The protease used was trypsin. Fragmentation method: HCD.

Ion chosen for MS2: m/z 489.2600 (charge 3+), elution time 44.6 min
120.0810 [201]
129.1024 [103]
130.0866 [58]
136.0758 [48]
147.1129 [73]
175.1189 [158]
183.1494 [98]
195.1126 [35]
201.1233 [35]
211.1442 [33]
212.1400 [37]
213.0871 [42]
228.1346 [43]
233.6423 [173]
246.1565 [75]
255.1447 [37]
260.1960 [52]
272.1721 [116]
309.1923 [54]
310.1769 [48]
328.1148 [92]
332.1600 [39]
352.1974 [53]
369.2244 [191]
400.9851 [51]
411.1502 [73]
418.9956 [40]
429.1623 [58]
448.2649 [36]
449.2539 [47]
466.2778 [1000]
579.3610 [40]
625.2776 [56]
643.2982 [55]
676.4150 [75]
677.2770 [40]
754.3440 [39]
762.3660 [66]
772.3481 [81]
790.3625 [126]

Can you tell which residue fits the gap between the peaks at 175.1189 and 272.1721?
Observed difference: 97.0532. Matching residue: proline (P). Residue mass: 97.0528.

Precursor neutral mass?
Taking the proton mass 1.00728 off the m/z and then multiplying by 3 gives 1464.758 Da.

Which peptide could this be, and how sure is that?
LPDDTTFPLPPPR (prob. 99%)

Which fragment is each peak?
120.0810 [immonium F], 175.1189 [y1], 183.1494 [a2], 195.1126 [PP internal], 211.1442 [b2], 213.0871 [PD internal], 233.6423 [y4²⁺], 255.1447 [y2-NH3], 272.1721 [y2], 328.1148 [PDD internal], 352.1974 [y3-NH3], 369.2244 [y3], 429.1623 [PDDT internal], 448.2649 [y4-H2O], 449.2539 [y4-NH3], 466.2778 [y4], 579.3610 [y5], 625.2776 [b6-H2O], 643.2982 [b6], 676.4150 [y6], 677.2770 [PDDTTF internal], 762.3660 [a7], 772.3481 [b7-H2O], 790.3625 [b7]

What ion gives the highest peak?
Ion: y4. m/z: 466.2778. Corresponds to the last 4 residues (PPPR), charge 1+.

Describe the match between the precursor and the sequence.
The mass error is -2.1 ppm, as the calculated m/z is 489.2610.